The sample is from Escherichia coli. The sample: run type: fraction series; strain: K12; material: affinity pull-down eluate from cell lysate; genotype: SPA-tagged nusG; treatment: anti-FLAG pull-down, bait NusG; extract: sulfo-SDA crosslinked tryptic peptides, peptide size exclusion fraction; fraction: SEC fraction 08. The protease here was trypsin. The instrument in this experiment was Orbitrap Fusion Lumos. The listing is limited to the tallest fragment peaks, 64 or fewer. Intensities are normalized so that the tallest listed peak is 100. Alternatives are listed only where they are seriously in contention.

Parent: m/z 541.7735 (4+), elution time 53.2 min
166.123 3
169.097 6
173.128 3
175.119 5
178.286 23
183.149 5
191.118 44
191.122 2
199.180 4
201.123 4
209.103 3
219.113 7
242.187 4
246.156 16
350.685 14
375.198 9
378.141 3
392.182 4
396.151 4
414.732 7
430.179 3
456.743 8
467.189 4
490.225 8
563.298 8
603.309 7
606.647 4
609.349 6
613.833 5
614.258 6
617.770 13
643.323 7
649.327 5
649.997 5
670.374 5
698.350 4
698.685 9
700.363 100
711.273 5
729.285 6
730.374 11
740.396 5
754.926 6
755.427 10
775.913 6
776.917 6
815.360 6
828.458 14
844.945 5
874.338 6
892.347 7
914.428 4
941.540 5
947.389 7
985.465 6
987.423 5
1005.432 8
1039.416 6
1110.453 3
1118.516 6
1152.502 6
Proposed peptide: AFEEHAFDYLLKPIDEAR, 0.99
Calculated mass: 2163.0637 Da
Precursor mass error: +0.6 ppm
Share of listed intensity explained: 60%
Cleavages seen: 15 of 17
Organism: Escherichia coli
Residues the ladder does not order: F7-D8
Ions assigned: 175.119 (y1) | 191.118 (a2) | 209.103 (int HA) | 219.113 (b2) | 242.187 (int LK) | 246.156 (y2) | 350.685 (y6^2) | 375.198 (y3) | 378.141 (int EEH-H2O) | 392.182 (int DYL) | 396.151 (int EEH) | 414.732 (y7^2) | 467.189 (int EEHA) | 490.225 (y4) | 563.298 (y14^3) | 603.309 (y5) | 609.349 (y10^2) | 614.258 (b5) | 649.327 (y16^3) | 698.350 (y17^3) | 698.685 (y17^3 iso1) | 700.363 (y6) | 740.396 (y12^2) | 775.913 (y13^2) | 828.458 (y7) | 941.540 (y8) | 947.389 (b8) | 1110.453 (b9)